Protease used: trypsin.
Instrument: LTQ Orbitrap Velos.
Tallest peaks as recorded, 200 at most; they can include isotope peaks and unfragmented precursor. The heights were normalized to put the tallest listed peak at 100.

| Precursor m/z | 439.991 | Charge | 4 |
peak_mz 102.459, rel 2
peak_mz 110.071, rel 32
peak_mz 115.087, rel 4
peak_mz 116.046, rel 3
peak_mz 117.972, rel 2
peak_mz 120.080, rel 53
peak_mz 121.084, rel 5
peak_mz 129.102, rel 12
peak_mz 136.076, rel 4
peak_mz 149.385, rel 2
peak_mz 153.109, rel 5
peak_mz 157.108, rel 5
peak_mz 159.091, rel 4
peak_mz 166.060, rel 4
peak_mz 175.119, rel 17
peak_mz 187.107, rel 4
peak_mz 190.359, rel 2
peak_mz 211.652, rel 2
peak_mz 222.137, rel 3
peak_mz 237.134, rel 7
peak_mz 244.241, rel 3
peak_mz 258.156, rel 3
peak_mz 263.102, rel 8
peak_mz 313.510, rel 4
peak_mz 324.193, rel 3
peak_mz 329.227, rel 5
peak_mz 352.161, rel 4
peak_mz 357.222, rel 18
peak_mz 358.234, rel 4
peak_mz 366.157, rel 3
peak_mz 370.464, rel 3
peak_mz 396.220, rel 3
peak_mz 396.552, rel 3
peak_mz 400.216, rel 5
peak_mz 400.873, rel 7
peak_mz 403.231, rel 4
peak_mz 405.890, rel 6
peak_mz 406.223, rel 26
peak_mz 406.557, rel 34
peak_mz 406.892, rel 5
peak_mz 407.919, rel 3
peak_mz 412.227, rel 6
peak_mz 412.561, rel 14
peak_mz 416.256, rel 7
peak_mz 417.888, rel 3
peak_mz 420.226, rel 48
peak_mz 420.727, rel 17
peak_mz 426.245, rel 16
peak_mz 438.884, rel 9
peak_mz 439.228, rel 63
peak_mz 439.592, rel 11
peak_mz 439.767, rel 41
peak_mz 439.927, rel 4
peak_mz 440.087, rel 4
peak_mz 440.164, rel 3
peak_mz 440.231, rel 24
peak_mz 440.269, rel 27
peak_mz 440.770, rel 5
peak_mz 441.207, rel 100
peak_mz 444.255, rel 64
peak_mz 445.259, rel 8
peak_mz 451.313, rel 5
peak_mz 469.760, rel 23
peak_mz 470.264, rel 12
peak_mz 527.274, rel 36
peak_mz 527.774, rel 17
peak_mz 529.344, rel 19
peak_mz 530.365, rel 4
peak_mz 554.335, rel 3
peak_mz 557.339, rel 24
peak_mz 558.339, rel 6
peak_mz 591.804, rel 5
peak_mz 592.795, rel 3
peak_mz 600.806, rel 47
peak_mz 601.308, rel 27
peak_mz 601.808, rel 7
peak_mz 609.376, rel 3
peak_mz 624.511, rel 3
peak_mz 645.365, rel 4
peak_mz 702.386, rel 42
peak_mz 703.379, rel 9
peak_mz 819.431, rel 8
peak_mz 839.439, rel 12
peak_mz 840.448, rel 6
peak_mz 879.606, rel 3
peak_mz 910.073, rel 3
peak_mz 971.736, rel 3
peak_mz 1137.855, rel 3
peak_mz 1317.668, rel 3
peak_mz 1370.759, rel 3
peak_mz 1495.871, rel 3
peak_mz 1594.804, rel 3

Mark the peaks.
175.119 y1 +R, 403.231 y3 +VE, 645.365 y5 +NK, 702.386 y6 +G, 839.439 y7 +H, 420.226 y7++, 469.760 y8++ +V, 313.510 y8+++, 527.274 y9++ +D, 600.806 y10++ +F, 400.873 y10+++, 258.156 b2 +RT, 357.222 b3 +V, 444.255 b4 +S, 557.339 b5 +I, 819.431 b7 +FD, 157.108 y1-H2O, 591.804 y10-H2O++, 426.245 b4-H2O, 329.227 a3, 529.344 a5, 187.107 int(VS), 237.134 int(VH), 263.102 int(FD), 352.161 int(DVH), 110.071 H immonium, 120.080 F immonium, 121.084 F immonium iso1, 420.727 y7++ iso1, 445.259 b4 iso1, 470.264 y8++ iso1, 527.774 y9++ iso1, 558.339 b5 iso1, 601.308 y10++ iso1, 601.808 y10++ iso2, 840.448 y7 iso1

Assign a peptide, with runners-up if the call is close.
RTVSIFDVHGNKVER (prob. 0.99)

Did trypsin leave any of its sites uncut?
After R1 and K12; 2 in total.

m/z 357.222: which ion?
The m/z 357.222 peak is b3, meaning the first 3 residues (RTV), charge 1+.

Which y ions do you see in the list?
y1, y3, y5, y6, y7, y8, y9 and y10.